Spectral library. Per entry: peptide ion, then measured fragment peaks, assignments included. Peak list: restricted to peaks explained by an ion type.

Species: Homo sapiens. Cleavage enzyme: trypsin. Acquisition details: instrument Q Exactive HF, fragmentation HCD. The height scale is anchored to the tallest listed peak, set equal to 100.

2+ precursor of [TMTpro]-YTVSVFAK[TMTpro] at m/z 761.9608
120.081 → 4 "imm(F)"
305.214 → 52 "tag ion"
440.284 → 36 "a1"
451.320 → 100 "y1"
468.278 → 92 "b1"
522.358 → 67 "y2"
541.331 → 6 "a2"
551.315 → 13 "b2-H2O"
569.326 → 67 "b2"
640.400 → 19 "a3"
650.385 → 18 "b3-H2O"
668.394 → 60 "b3"
669.429 → 93 "y3"
727.429 → 6 "a4"
737.417 → 26 "b4-H2O"
750.485 → 6 "y4-H2O"
752.953 → 8 "parent-H2O++"
755.427 → 77 "b4"
768.496 → 28 "y4"
826.501 → 17 "a5"
836.486 → 40 "b5-H2O"
854.496 → 52 "b5"
855.527 → 66 "y5"
954.596 → 20 "y6"
973.573 → 8 "a6"
1001.565 → 44 "b6"
1055.644 → 34 "y7"
1072.602 → 32 "b7"
Confidence: firm, 99%

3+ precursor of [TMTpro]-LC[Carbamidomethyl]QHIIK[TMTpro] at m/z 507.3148
101.071 → 7 "imm(Q)"
110.072 → 100 "imm(H)"
223.156 → 4 "int(HI-CO)"
251.151 → 3 "int(HI)"
305.215 → 16 "tag ion"
390.305 → 4 "a1"
418.299 → 21 "b1"
422.227 → 12 "b4++"
451.320 → 45 "y1"
550.337 → 3 "a2"
564.405 → 47 "y2"
578.330 → 16 "b2"
677.489 → 11 "y3"
678.395 → 7 "a3"
706.389 → 32 "b3"
843.450 → 3 "b4"
Confidence: firm, 99%

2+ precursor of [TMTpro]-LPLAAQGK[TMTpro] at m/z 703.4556
183.150 → 7 "int(PL-CO)"
211.144 → 6 "int(PL)"
282.181 → 5 "int(PLA)"
305.215 → 32 "tag ion"
353.218 → 5 "int(PLAA)"
390.304 → 43 "a1"
418.299 → 100 "b1"
451.321 → 15 "y1"
481.279 → 3 "int(PLAAQ)"
494.808 → 2 "y7++"
508.342 → 25 "y2"
515.351 → 3 "b2"
600.441 → 3 "a3"
619.372 → 5 "y3-NH3"
628.436 → 11 "b3"
636.401 → 14 "y3"
699.474 → 10 "b4"
707.438 → 18 "y4"
770.512 → 8 "b5"
778.476 → 18 "y5"
891.559 → 3 "y6"
898.572 → 5 "b6"
971.584 → 2 "y7-NH3"
988.614 → 57 "y7"
Confidence: firm, 99%

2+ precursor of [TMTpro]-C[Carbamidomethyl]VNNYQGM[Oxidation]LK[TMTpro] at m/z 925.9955
305.215 → 43 "tag ion"
437.251 → 23 "a1"
451.321 → 100 "y1"
465.246 → 78 "b1"
536.320 → 19 "a2"
564.315 → 37 "b2"
564.404 → 35 "y2"
647.442 → 16 "y3-CH4SO"
650.363 → 7 "a3"
678.357 → 33 "b3"
704.464 → 52 "y4-CH4SO"
764.408 → 14 "a4"
768.462 → 20 "y4"
792.401 → 46 "b4"
832.522 → 17 "y5-CH4SO"
893.996 → 21 "parent-CH4SO++"
955.464 → 33 "b5"
956.467 → 36 "b5 isotope"
995.587 → 13 "y6-CH4SO"
996.587 → 15 "y6-CH4SO isotope"
1083.522 → 26 "b6"
1084.526 → 34 "b6 isotope"
1109.630 → 9 "y7-CH4SO"
1140.548 → 14 "b7"
1223.581 → 9 "b8-CH4SO"
1224.576 → 12 "b8-CH4SO isotope"
Confidence: firm, 99%

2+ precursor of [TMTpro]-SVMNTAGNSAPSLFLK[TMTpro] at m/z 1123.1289
280.166 → 5 "int(PSL-H2O)"
298.176 → 5 "int(PSL)"
305.215 → 22 "tag ion"
364.252 → 5 "a1"
392.247 → 43 "b1"
445.246 → 5 "int(PSLF)"
451.320 → 91 "y1"
463.321 → 12 "a2"
473.305 → 8 "b2-H2O"
491.316 → 39 "b2"
564.405 → 48 "y2"
594.362 → 6 "a3"
622.356 → 33 "b3"
708.406 → 6 "a4"
711.474 → 47 "y3"
736.399 → 36 "b4"
809.453 → 7 "a5"
819.436 → 5 "b5-H2O"
824.559 → 13 "y4"
837.448 → 29 "b5"
880.493 → 4 "a6"
890.474 → 7 "b6-H2O"
908.485 → 27 "b6"
911.591 → 7 "y5"
965.507 → 14 "b7"
990.633 → 5 "y6-H2O"
1008.643 → 100 "y6"
1051.551 → 4 "a8"
1079.546 → 23 "b8"
1079.678 → 15 "y7"
1114.123 → 6 "parent-H2O++"
1114.621 → 18 "parent-NH3++"
1138.586 → 4 "a9"
1148.570 → 9 "b9-H2O"
1166.577 → 28 "b9"
1166.713 → 12 "y8"
1209.624 → 7 "a10"
1219.608 → 17 "b10-H2O"
1237.619 → 40 "b10"
1280.761 → 5 "y9"
1337.776 → 13 "y10"
1408.811 → 7 "y11"
1421.704 → 6 "b12"
1509.866 → 4 "y12"
1534.785 → 4 "b13"
1681.852 → 4 "b14"
1794.938 → 5 "b15"
Confidence: firm, 99%

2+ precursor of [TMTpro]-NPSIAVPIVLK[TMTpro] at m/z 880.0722
183.149 → 4 "int(PI-CO)"
185.092 → 2 "int(PS)"
211.144 → 8 "int(PI)"
280.165 → 4 "int(PSI-H2O)"
298.176 → 5 "int(PSI)"
305.215 → 19 "tag ion"
310.213 → 11 "int(VPI)"
369.213 → 13 "int(PSIA)"
391.263 → 15 "a1"
419.257 → 100 "b1"
423.297 → 2 "int(PIVL)"
451.320 → 53 "y1"
468.282 → 8 "int(PSIAV)"
516.312 → 4 "b2"
564.404 → 34 "y2"
575.346 → 4 "a3"
585.332 → 5 "b3-H2O"
603.343 → 23 "b3"
663.473 → 24 "y3"
688.432 → 13 "a4"
698.416 → 7 "b4-H2O"
716.427 → 28 "b4"
759.470 → 4 "a5"
770.440 → 3 "b5-NH3"
776.561 → 2 "y4"
787.464 → 61 "b5"
858.538 → 6 "a6"
869.510 → 3 "b6-NH3"
873.610 → 76 "y5"
886.533 → 45 "b6"
972.678 → 7 "y6"
1043.720 → 7 "y7"
1044.720 → 8 "y7 isotope"
1096.669 → 3 "b8"
1097.673 → 3 "b8 isotope"
1340.885 → 3 "y10"
Confidence: firm, 99%